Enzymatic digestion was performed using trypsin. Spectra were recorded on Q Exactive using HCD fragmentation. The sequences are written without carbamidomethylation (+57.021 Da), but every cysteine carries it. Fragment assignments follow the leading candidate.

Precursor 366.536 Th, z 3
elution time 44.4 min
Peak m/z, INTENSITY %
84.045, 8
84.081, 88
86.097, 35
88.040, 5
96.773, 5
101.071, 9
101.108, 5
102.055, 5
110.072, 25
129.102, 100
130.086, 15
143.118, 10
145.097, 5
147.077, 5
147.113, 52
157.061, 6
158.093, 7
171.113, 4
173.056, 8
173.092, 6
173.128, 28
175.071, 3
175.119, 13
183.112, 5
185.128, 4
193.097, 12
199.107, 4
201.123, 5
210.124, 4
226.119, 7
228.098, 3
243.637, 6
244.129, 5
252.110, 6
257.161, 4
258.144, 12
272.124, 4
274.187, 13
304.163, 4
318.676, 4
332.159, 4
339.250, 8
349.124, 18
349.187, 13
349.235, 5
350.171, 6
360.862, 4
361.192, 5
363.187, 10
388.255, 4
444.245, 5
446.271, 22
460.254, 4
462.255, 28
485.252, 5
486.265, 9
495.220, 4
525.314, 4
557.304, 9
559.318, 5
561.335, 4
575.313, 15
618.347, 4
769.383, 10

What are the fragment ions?
  84.045 E-H2O immonium
  84.081 K-NH3 immonium
  86.097 L/I immonium
  88.040 D immonium
  101.071 Q immonium
  101.108 a1
  102.055 E immonium
  110.072 H immonium
  129.102 y1-H2O
  130.086 y1-NH3
  147.113 y1
  199.107 b2-NH3
  257.161 y2-H2O
  258.144 y2-NH3
  318.676 y5-H2O 2+
  360.862 p-NH3 3+
  388.255 y3
  444.245 b4
  485.252 y8 2+
  495.220 int(IDEH)
  525.314 y4
  769.383 y6

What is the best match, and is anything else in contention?
1. KSIDEHIQK | 0.99
Probable second peptide in the scan: DGVVSEK, charge 2, m/z 367.19; its peaks: b2 173.056, b3 272.124, y3 363.187, y4 462.255, y6 618.347